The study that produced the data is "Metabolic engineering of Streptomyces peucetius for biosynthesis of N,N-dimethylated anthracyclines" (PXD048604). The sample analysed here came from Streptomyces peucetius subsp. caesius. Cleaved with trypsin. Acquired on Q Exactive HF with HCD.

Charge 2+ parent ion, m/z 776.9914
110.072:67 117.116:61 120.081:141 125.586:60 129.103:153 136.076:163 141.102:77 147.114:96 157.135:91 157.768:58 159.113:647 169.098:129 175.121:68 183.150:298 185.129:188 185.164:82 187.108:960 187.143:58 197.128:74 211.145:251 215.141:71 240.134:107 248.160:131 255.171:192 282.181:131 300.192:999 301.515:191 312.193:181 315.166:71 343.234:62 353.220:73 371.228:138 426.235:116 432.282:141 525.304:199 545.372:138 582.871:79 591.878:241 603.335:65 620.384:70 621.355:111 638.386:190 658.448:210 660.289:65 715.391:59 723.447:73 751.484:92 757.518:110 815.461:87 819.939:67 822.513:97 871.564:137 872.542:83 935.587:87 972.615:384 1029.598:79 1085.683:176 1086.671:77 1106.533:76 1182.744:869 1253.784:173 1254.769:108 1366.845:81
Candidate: SVIAPLTNVLIALTK
Confidence: 99%
Modified residues: none; Elemental formula: C72H129N17O20; Monoisotopic mass: 1551.9600 Da; Precursor mass error: +5.3 ppm; Cleavages seen: 12 of 14; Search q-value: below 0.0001; From protein: Amino acid ABC transporter permease (OGH68_27320, A0ABY6ICR2); Position in protein: 148-162; Precursor neutral mass: 1551.968 Da; Order not fixed by the main ion series: S1-V2, A12-L13
Ions assigned: 300.192 b3 | 187.108 b2 | 1182.744 y11 | 159.113 a2 | 972.615 y9 | 183.150 internal PL-CO | 211.145 internal PL | 591.878 y11^2 | 658.448 y6 | 525.304 internal PLTNV | 638.386 internal PLTNVL | 185.129 internal IA | 312.193 internal PLT | 1085.683 y10 | 1253.784 y12 | 129.103 y1-H2O | 432.282 y4 | 371.228 b4 | 545.372 y5 | 871.564 y8 | 282.181 b3-H2O | 248.160 y2 | 169.098 b2-H2O | 426.235 internal PLTN | 757.518 y7 | 147.114 y1 | 157.135 internal IA-CO | 582.871 y11-H2O^2 | 197.128 internal LT-H2O | 353.220 b4-H2O | 315.166 internal TNV | 215.141 internal LT | 343.234 y3-H2O | 187.143 internal LT-CO